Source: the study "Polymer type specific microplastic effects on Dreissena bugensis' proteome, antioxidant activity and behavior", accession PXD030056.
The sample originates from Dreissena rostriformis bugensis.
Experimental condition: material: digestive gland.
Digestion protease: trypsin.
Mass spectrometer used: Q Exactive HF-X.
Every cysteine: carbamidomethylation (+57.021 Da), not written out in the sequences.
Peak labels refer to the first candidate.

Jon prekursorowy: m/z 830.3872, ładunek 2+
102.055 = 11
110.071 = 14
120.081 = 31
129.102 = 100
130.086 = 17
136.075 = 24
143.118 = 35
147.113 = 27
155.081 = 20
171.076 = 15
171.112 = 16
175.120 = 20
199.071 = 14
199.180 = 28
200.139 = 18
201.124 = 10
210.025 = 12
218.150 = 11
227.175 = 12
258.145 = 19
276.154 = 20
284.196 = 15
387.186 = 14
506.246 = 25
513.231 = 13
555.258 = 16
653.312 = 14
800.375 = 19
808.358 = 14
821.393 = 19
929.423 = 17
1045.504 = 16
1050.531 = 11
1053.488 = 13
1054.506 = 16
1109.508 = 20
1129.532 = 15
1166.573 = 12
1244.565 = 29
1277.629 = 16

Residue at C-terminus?
Lysine, written K.

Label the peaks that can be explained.
y1-H2O = 129.10, F immonium = 120.08, y10 = 1244.57, y1 = 147.11, y4 = 506.25, y2 = 276.15, precursor-H2O²⁺ = 821.39, y2-H2O = 258.15, y6 = 800.38, y1-NH3 = 130.09, y7 = 929.42, y9 = 1129.53, y5 = 653.31, b2-H2O = 199.07, y3-H2O = 387.19, b5-H2O = 513.23, a1 = 102.06

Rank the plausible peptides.
ESAKDSIEFFTEEK, 99%

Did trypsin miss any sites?
missed=1; after K4.

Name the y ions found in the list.
y1, y2, y4, y5, y6, y7, y9 and y10.

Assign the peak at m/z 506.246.
The ion y4 gives the peak at m/z 506.246; it corresponds to the last 4 residues (TEEK), charge 1+.